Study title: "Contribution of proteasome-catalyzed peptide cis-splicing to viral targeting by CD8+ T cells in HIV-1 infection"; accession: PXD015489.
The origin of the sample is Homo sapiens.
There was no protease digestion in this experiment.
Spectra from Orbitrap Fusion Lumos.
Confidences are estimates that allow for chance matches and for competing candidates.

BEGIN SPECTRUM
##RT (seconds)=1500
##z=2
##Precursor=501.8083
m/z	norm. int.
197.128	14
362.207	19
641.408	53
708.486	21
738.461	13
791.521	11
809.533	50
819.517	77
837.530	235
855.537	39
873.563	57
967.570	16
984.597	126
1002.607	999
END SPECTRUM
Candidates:
  EVRKKPVF: 0.99
Modified residues: none
Elemental formula: C47H79N13O11
Monoisotopic mass: 1001.6022 Da
Bond coverage: 4 of 7
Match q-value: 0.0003
Species: Homo sapiens
Observed mass: 1001.602 Da
Residues whose order the peaks leave open: V2-K5
Ion assignments: 362.207: y3; 873.563: y7; 641.408: b5; 738.461: b6; 837.530: b7; 819.517: b7-H2O; 809.533: a7; 1002.607: parent